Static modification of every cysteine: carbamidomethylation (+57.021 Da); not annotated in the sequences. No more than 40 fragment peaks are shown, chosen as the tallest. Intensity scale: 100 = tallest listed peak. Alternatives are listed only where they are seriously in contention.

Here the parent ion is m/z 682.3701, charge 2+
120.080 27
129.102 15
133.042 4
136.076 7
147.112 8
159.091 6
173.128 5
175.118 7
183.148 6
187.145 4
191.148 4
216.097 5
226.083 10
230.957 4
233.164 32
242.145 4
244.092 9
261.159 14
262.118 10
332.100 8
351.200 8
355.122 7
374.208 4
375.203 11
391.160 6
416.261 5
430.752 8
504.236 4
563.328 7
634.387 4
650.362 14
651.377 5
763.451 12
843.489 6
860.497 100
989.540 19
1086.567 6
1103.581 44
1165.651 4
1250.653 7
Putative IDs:
  IFNEPLSFLQR	99%
Formula: C64H98N16O17; Precursor error: -2.9 ppm; Explained intensity: 74%; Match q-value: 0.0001; Measured neutral mass: 1362.726 Da; Stretches of unproven order: L9-Q10
Matched peaks: 120.080 (imm. F) | 175.118 (y1) | 216.097 (internal-NE-CO) | 226.083 (internal-NE-H2O) | 233.164 (a2) | 244.092 (internal-NE) | 261.159 (b2) | 262.118 (internal-FN) | 375.203 (b3) | 391.160 (internal-FNE) | 416.261 (y3) | 430.752 (y7++) | 563.328 (y4) | 650.362 (y5) | 763.451 (y6) | 860.497 (y7) | 989.540 (y8) | 1103.581 (y9) | 1250.653 (y10)

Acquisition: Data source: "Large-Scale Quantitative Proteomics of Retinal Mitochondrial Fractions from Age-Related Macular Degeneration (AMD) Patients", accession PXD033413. Sample species: Homo sapiens. Experimental condition: material: retinal pigment epithelium, organelle-enriched fraction; clinical group: no AMD (Minnesota Grading System stage 1). The digestion used trypsin. Which instrument? Orbitrap Fusion Lumos.